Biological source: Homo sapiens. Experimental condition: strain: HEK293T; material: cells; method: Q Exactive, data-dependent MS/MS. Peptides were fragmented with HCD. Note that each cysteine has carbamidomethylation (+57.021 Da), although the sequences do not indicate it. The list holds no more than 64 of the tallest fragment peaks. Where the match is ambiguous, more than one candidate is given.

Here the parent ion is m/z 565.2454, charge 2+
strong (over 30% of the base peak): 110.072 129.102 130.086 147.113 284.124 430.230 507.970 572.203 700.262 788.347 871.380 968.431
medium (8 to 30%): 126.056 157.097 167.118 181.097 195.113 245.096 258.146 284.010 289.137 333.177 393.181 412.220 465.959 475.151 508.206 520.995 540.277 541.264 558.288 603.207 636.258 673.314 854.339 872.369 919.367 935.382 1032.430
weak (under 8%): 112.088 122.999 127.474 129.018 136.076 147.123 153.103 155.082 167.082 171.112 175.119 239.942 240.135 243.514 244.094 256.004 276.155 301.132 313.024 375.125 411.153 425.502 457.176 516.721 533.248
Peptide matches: {"PPM(ox)DDQPGEK": "confident, 99%"}
Theoretical neutral mass: 1128.4757 Da
Backbone bonds with an ion: 9 of 9
Source protein: Rab GTPase-activating protein 1 (RABGAP1, Q9Y3P9)
Neutral mass: 1128.476 Da
Fragment assignments:
y1-H2O	129.102
y1-NH3	130.086
y1	147.113
internal PG	155.082
a2	167.118
b2	195.113
internal DQ	244.094
internal PM(ox)	245.096
y2-H2O	258.146
y2	276.155
internal PGE	284.124
y3	333.177
b4-CH4SO	393.181
y4-H2O	412.220
y4	430.230
b4	457.176
internal PM(ox)DD	475.151
y9-NH3²⁺	508.206
y9²⁺	516.721
precursor-CH4SO²⁺	533.248
y5-H2O	540.277
y5-NH3	541.264
y5	558.288
b5	572.203
internal PM(ox)DDQ	603.207
y6	673.314
b6	700.262
y7	788.347
b8	854.339
y8-CH4SO	871.380
y8	935.382
y9-CH4SO	968.431
y9	1032.430